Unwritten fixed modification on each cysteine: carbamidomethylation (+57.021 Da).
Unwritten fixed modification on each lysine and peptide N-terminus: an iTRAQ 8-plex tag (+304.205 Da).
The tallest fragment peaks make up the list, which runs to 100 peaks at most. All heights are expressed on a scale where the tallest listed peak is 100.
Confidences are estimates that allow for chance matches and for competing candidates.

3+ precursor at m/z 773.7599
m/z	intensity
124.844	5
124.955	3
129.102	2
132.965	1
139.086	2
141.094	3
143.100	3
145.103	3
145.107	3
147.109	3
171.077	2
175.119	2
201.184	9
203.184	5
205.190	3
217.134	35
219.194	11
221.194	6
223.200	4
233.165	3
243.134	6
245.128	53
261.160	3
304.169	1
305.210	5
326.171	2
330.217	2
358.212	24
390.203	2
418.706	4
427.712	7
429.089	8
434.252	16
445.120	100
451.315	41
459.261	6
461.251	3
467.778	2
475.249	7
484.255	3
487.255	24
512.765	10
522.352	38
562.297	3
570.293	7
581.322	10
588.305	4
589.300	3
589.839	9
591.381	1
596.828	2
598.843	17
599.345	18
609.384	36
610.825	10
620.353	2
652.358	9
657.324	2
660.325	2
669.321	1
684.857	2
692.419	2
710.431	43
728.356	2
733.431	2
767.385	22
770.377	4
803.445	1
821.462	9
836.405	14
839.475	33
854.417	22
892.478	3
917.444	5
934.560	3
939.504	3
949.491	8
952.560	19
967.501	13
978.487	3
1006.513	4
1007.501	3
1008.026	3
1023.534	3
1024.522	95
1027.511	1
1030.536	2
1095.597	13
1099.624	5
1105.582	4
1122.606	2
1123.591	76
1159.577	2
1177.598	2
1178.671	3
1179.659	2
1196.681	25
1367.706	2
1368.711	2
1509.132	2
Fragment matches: 451.315 is y1 +K | 522.352 is y2 +A | 609.384 is y3 +S | 710.431 is y4 +T | 839.475 is y5 +E | 952.560 is y6 +L | 1099.624 is y7 +F | 1196.681 is y8 +P | 598.843 is y8^2+ | 733.431 is y11^2+ +LGV | 434.252 is b1 +E | 581.322 is b2 +F | 652.358 is b3 +A | 767.385 is b4 +D | 854.417 is b5 +S | 967.501 is b6 +L | 1024.522 is b7 +G | 1123.591 is b8 +V | 1367.706 is b10 +PF | 591.381 is y3-18 | 692.419 is y4-18 | 821.462 is y5-18 | 467.778 is y6-18^2+ | 1178.671 is y8-18 | 1179.659 is y8-17 | 589.839 is y8-18^2+ | 836.405 is b5-18 | 949.491 is b6-18 | 1006.513 is b7-18 | 1105.582 is b8-18 | 939.504 is a6 | 1095.597 is a8 | 217.134 is int. PF-28 | 233.165 is int. FL-28 | 243.134 is int. LE | 245.128 is int. PF | 261.160 is int. FL | 358.212 is int. PFL | 390.203 is int. FLE | 487.255 is int. PFLE | 588.305 is int. PFLET | 305.210 is whole tag | 589.300 is int. PFLET M+1 | 599.345 is y8^2+ M+1 | 1007.501 is b7-18 M+1 | 1368.711 is b10 M+1
Possible peptides:
1) EFADSLGVPFLETSAK	0.99
Mods: only the fixed ones | Chemical formula: C92[13C]14H167N23[15N]2O32 | Bonds covered: 15 of 15 | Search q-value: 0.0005 | Precursor neutral mass: 2318.258 Da | Order not shown by the fragments: none

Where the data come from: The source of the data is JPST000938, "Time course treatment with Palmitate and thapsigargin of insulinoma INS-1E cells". The sample was obtained from Rattus rattus. Sample conditions: material: INS-1E insulinoma cells; strain: INS-1E. Protein cleavage by trypsin. Note that the data were acquired on LTQ Orbitrap Velos with HCD fragmentation.